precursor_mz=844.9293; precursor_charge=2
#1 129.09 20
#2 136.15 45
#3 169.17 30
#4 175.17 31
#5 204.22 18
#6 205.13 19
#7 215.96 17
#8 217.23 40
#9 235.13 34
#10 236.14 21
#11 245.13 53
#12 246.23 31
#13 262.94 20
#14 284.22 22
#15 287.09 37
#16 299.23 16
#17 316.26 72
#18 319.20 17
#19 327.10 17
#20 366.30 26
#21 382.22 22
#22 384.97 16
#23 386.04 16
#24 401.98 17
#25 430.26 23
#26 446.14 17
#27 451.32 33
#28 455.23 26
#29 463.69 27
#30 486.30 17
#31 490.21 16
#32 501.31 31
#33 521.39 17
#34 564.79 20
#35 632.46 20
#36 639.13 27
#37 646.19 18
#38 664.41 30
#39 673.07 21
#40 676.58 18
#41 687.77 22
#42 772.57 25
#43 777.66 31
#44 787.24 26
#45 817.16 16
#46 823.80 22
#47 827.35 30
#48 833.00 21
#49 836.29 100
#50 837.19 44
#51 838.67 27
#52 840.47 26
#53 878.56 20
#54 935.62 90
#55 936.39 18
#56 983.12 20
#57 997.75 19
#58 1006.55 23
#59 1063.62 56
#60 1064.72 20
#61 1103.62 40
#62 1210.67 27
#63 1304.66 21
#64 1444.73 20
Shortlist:
- IMAYFGAGTLYASPAR - high, 99%
Modified residues: none | Calculated mass: 1687.8392 Da | Mass error: +2.9 ppm | Cleavages seen: 13 of 15
Assigned peaks: 136.15 imm. Y; 175.17 y1; 217.23 a2; 245.13 b2; 246.23 y2; 299.23 b3-17; 316.26 b3; 430.26 y4; 451.32 a4; 501.31 y5; 664.41 y6; 777.66 y7; 836.29 precursor-18^2; 878.56 y8; 935.62 y9; 1006.55 y10; 1063.62 y11; 1064.72 y11 iso1; 1210.67 y12; 1444.73 y14

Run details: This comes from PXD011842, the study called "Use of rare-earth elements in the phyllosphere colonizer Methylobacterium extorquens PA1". Sample source (organism): Methylorubrum extorquens PA1. Sample details: strain: PA1; material: bacterial cells; setting: in planta (Arabidopsis thaliana phyllosphere). Cleavage enzyme: trypsin. The spectra come from Orbitrap Fusion, and fragmentation was by HCD. MS2 resolution: low (0.5 m/z tolerance).